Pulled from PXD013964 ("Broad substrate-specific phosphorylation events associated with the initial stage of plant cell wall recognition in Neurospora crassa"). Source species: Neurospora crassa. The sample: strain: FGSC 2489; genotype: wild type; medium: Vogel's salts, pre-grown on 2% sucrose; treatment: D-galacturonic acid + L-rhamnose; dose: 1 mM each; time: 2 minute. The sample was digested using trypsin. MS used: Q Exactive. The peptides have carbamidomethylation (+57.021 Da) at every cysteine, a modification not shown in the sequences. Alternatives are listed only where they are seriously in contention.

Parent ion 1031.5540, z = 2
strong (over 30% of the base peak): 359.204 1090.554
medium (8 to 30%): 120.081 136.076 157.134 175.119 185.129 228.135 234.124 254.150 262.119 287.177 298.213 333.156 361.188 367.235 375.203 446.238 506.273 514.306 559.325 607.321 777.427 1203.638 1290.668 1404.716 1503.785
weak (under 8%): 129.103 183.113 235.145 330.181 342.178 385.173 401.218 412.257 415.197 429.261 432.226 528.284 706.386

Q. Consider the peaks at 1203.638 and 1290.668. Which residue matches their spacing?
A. The gap equals 87.030 and corresponds to serine (S), which has a residue mass of 87.032.

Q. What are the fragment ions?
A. 175.119 is y1 | 359.204 is y3 | 506.273 is y4 | 607.321 is y5 | 706.386 is y6 | 777.427 is y7 | 1090.554 is y10 | 1203.638 is y11 | 1290.668 is y12 | 1404.716 is y13 | 1503.785 is y14 | 185.129 is b2 | 298.213 is b3 | 412.257 is b4 | 559.325 is b5 | 342.178 is y3-NH3 | 157.134 is a2 | 228.135 is internal-LN | 234.124 is internal-NF-CO | 262.119 is internal-NF | 361.188 is internal-NFV | 375.203 is internal-LNF | 385.173 is internal-PSEA | 120.081 is immonium F

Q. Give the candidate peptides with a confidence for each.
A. ALLNFVNSLPSEAVTFPSR 0.99

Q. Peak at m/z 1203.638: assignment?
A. The ion y11 gives the peak at m/z 1203.638; it corresponds to the last 11 residues (LPSEAVTFPSR), charge 1+.

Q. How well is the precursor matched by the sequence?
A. From the calculated m/z, 1031.5520, an error of +1.9 ppm follows.

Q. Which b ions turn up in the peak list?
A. b2, b3, b4 and b5.